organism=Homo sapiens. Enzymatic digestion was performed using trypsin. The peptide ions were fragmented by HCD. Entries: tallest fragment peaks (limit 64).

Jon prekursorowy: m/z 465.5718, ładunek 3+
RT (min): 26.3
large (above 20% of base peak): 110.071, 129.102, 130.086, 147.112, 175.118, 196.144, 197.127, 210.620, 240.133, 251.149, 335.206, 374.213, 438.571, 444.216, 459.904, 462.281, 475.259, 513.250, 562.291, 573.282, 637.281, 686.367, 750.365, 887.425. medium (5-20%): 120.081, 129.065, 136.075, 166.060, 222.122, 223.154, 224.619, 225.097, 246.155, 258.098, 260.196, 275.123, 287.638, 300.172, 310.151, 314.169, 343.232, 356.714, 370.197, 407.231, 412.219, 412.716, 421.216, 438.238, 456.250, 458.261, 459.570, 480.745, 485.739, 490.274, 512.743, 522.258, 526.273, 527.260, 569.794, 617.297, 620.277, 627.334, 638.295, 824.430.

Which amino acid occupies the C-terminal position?
That is lysine (K).

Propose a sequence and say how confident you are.
EKIHHLDDM[Oxidation]LK
ID confidence: firm

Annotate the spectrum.
147.112 → y1
260.196 → y2
407.231 → y3
522.258 → y4
637.281 → y5
750.365 → y6
887.425 → y7
444.216 → y7²⁺
512.743 → y8²⁺
129.102 → y1-H2O
130.086 → y1-NH3
458.261 → y4-CH4SO
573.282 → y5-CH4SO
686.367 → y6-CH4SO
412.219 → y7-CH4SO²⁺
480.745 → y8-CH4SO²⁺
240.133 → b2-H2O
490.274 → b4-H2O
627.334 → b5-H2O
314.169 → b5-H2O²⁺
485.739 → b8-H2O²⁺
343.232 → a3
459.570 → prec-H2O³⁺
110.071 → imm. H

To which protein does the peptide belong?
Tuftelin (TUFT1, Q9NNX1), residues 286 to 296.